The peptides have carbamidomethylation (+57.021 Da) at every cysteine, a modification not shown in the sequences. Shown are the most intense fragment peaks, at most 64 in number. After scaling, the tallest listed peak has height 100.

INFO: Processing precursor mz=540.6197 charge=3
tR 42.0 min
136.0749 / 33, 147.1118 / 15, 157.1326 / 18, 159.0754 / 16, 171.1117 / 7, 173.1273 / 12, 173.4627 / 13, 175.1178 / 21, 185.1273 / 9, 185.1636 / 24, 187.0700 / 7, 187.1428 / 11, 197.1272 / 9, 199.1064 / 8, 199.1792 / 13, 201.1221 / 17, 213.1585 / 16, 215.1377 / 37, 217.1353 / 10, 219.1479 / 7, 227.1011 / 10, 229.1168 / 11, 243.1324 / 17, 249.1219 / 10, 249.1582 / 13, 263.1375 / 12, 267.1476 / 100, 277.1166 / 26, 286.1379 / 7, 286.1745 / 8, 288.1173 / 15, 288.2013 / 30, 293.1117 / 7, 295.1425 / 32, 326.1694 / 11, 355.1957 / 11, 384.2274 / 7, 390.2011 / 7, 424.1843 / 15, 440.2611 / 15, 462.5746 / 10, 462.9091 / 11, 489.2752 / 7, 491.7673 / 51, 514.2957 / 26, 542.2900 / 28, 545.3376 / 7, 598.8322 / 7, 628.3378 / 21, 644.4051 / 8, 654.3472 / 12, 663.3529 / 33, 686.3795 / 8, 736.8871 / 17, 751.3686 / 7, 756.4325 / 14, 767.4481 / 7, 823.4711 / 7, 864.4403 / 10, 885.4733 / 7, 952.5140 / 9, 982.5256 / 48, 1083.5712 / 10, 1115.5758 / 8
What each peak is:
171.1117 → internal TP-CO
175.1178 → y(1)+
187.1428 → internal IT-CO
197.1272 → internal IT-H2O
199.1064 → internal TP
215.1377 → internal IT
227.1011 → internal PE
243.1324 → internal EI
249.1219 → internal FE-CO
267.1476 → a(2)+
277.1166 → internal FE
288.2013 → y(2)+
295.1425 → b(2)+
355.1957 → internal PEK
390.2011 → internal FEI
424.1843 → b(3)+
491.7673 → y(8)++
514.2957 → y(4)+
542.2900 → y(9)++
598.8322 → y(10)++
628.3378 → y(5)+
654.3472 → y(11)-H2O++
663.3529 → y(11)++
736.8871 → y(12)++
756.4325 → y(6)+
885.4733 → y(7)+
982.5256 → y(8)+
1083.5712 → y(9)+
Rank 1: FFEITPEKNPQ[Deamidated]LR
Conf.: good, 95%
Mods: deamidation on Q11; Share of listed intensity explained: 60%; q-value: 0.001; Observed mass: 1618.837 Da

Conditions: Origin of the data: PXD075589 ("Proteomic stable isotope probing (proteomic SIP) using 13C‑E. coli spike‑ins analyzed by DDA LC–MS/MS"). Sample conditions: organism: mouse gut microbiome with Escherichia coli spike-in; material: feces peptides spiked with E. coli peptides; treatment: 13C-labeled E. coli peptide spike-in; dose: 50 atom% 13C. Protease: trypsin. Spectra were recorded on Orbitrap Fusion using HCD fragmentation.